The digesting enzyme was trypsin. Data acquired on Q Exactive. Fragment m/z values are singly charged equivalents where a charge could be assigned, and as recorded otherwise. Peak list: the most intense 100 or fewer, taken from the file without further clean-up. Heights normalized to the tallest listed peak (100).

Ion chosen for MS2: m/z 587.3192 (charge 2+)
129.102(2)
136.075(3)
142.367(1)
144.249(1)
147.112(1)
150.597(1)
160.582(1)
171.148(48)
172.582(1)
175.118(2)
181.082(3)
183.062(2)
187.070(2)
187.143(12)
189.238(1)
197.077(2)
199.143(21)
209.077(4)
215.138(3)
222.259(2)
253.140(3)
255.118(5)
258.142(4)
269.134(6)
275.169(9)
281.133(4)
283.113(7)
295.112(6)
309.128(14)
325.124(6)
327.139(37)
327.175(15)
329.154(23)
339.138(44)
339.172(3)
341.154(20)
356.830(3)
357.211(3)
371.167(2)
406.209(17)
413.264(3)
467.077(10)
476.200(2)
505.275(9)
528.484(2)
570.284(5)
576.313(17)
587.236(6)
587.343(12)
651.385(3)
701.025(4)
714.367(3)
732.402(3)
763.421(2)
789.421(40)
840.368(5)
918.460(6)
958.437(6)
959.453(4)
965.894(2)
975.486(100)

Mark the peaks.
975.486 = y10+ | 171.148 = a2+ | 789.421 = y8+ | 199.143 = b2+ | 406.209 = y3+ | 576.313 = y5+ | 505.275 = y4+ | 275.169 = y2+ | 918.460 = y9+ | 258.142 = y2-NH3+ | 732.402 = y7+ | 187.070 = int(GE) | 129.102 = y1-H2O+ | 147.112 = y1+

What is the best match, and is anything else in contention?
VVGEGGVAVMQK, probability 99%

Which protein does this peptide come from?
CRS1 / YhbY (CRM) domain-containing protein (EMB1865, Q9LS51), residues 219 to 230.

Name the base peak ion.
Peak at m/z 975.486, assigned y10+: the last 10 residues (GEGGVAVMQK), charge 1+.